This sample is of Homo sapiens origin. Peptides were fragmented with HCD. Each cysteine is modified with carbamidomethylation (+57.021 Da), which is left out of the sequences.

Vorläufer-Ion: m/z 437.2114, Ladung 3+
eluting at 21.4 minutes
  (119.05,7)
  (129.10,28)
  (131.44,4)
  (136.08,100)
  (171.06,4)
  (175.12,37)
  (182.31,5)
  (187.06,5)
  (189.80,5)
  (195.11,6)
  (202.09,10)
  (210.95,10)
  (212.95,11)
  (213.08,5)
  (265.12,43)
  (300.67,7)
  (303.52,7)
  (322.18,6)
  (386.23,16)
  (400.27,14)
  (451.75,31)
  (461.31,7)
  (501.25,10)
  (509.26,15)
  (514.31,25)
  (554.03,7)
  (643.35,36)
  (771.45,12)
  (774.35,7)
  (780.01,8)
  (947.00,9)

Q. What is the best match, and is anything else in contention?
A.
* YEDMKENPKR (99%)

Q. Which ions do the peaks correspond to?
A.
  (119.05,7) [?]
  (129.10,28) [?]
  (131.44,4) [?]
  (136.08,100) [immonium Y]
  (171.06,4) [?]
  (175.12,37) [y1]
  (182.31,5) [?]
  (187.06,5) [?]
  (189.80,5) [?]
  (195.11,6) [?]
  (202.09,10) [?]
  (210.95,10) [?]
  (212.95,11) [?]
  (213.08,5) [?]
  (265.12,43) [a2]
  (300.67,7) [?]
  (303.52,7) [?]
  (322.18,6) [y5++]
  (386.23,16) [y6++]
  (400.27,14) [y3]
  (451.75,31) [y7++]
  (461.31,7) [?]
  (501.25,10) [?]
  (509.26,15) [y8++]
  (514.31,25) [y4]
  (554.03,7) [?]
  (643.35,36) [y5]
  (771.45,12) [y6]
  (774.35,7) [?]
  (780.01,8) [?]
  (947.00,9) [?]

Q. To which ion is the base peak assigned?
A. The annotation at m/z 136.08 is immonium Y, which stands for the immonium ion of tyrosine.

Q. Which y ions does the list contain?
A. y1, y3, y4, y5, y6, y7 and y8.